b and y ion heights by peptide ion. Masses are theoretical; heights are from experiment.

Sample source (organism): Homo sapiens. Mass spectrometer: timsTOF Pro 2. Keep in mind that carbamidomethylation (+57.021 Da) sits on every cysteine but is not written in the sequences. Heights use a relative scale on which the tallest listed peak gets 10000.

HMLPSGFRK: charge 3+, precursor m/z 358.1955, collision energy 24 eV
<269.107, 8589> "b2";
<382.191, 3206> "b3";
<450.282, 2820> "y3";
<507.304, 10000> "y4";
<594.336, 7051> "y5";
<691.389, 1282> "y6"

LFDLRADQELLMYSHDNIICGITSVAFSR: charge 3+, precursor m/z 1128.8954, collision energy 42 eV
<480.257, 6777> "y4";
<845.422, 5933> "y15^2+";
<888.939, 9321> "y16^2+";
<937.510, 4407> "y9";
<959.495, 3728> "b8";
<970.470, 4238> "y17^2+";
<974.467, 10000> "b16^2+";
<1088.031, 3389> "b18^2+";
<1088.537, 7456> "b9";
<1144.573, 3899> "b19^2+";
<1210.625, 5254> "y11";
<1224.588, 1864> "b20^2+"

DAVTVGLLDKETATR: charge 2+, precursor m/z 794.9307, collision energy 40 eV
<286.140, 4546> "b3";
<387.187, 8638> "b4";
<448.251, 2500> "y4";
<543.277, 10000> "b6";
<656.361, 6816> "b7";
<705.389, 5229> "y6";
<933.500, 5684> "y8";
<1103.605, 2273> "y10";
<1202.674, 2273> "y11";
<1303.722, 8408> "y12"

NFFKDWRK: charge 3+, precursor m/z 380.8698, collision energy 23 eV
<302.664, 6143> "y4^2+";
<303.214, 3252> "y2";
<366.711, 9761> "y5^2+";
<440.245, 10000> "y6^2+";
<489.293, 9639> "y3";
<513.780, 8555> "y7^2+";
<604.320, 7349> "y4";
<652.309, 4819> "b5";
<732.415, 1566> "y5"

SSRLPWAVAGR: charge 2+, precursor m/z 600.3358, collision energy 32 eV
<331.172, 1642> "b3";
<402.246, 5073> "y4";
<444.257, 4031> "b4";
<473.283, 10000> "y5";
<659.362, 4031> "y6";
<756.415, 5225> "y7";
<798.426, 5522> "b7";
<869.499, 6865> "y8";
<897.494, 7910> "b8"

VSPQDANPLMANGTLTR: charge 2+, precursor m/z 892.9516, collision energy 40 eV
<412.219, 952> "b4";
<490.298, 4475> "y4";
<527.246, 1047> "b5";
<547.320, 4475> "y5";
<598.283, 3237> "b6";
<661.363, 4094> "y6";
<712.326, 3904> "b7";
<732.400, 3333> "y7";
<863.440, 4475> "y8";
<1053.503, 3809> "b10";
<1073.577, 10000> "y10";
<1124.541, 3142> "b11";
<1187.620, 4094> "y11";
<1258.657, 952> "y12";
<1373.684, 2190> "y13";
<1598.796, 1333> "y15"

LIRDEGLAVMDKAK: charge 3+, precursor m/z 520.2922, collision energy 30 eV
<296.660, 8599> "y5^2+";
<346.245, 3772> "y3";
<381.713, 965> "y7^2+";
<383.277, 965> "b3";
<399.229, 1053> "b7^2+";
<461.272, 4824> "y4";
<498.303, 877> "b4";
<531.287, 3508> "y10^2+";
<592.312, 4912> "y5";
<627.346, 965> "b5";
<666.851, 3684> "y12^2+";
<684.367, 9561> "b6";
<691.381, 6929> "y6";
<762.418, 10000> "y7";
<797.452, 4736> "b7";
<868.489, 3508> "b8";
<967.557, 965> "b9"

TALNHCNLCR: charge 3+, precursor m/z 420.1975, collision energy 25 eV
<335.150, 2360> "y2";
<400.219, 7417> "b4";
<430.187, 8765> "y6^2+";
<448.234, 7305> "y3";
<487.208, 3147> "y7^2+";
<543.750, 5059> "y8^2+";
<562.277, 6631> "y4";
<579.269, 1686> "y9^2+";
<722.307, 10000> "y5";
<859.366, 7305> "y6";
<973.409, 1124> "y7"

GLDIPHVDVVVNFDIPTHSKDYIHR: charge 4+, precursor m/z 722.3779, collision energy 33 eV
<528.273, 3379> "y8^2+";
<578.797, 1487> "y9^2+";
<627.323, 8784> "y10^2+";
<629.843, 3647> "b12^2+";
<683.865, 5947> "y11^2+";
<703.352, 2974> "y5";
<741.378, 7568> "y12^2+";
<814.913, 10000> "y13^2+";
<871.934, 5405> "y14^2+";
<946.499, 7705> "b9";
<1045.568, 1351> "b10";
<1078.050, 3379> "y18^2+";
<1253.639, 1351> "y10";
<1258.679, 1621> "b12"

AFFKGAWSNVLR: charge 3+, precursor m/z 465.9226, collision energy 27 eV
<288.203, 4856> "y2";
<387.271, 9141> "y3";
<448.227, 6284> "b8^2+";
<494.276, 6855> "b4";
<501.314, 1428> "y4";
<515.793, 8857> "y9^2+";
<551.298, 9429> "b5";
<588.346, 8857> "y5";
<622.335, 10000> "b6";
<845.463, 3572> "y7";
<902.484, 1428> "y8";
<1009.489, 6431> "b9";
<1030.579, 7002> "y9"